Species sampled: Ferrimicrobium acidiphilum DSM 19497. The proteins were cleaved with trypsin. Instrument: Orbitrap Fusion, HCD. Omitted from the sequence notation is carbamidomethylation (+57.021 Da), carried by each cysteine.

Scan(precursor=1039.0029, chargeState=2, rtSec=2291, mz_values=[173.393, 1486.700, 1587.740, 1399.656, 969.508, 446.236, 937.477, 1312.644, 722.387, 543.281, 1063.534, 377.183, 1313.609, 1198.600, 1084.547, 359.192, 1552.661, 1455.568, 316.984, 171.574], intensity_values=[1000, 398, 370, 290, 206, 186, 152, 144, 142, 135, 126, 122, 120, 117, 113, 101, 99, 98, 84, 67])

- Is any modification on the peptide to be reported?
  Negative.

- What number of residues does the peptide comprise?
  It has 19 residues.

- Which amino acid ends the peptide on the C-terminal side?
  Arginine, R.

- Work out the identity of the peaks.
  1486.700 (y13) | 1587.740 (y14) | 1399.656 (y12) | 446.236 (y4) | 937.477 (y8) | 1312.644 (y11) | 722.387 (y6) | 377.183 (b4) | 1198.600 (y10) | 1084.547 (y9) | 359.192 (int. GLTS)

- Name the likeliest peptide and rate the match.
  ATFGLTSSNNFNTYLGVDR
Assignment confidence: 99%
Lower-ranked matches: -

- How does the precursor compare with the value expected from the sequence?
  With a calculated m/z of 1039.0029, the error comes to 0.0 ppm.

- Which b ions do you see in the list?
  b4.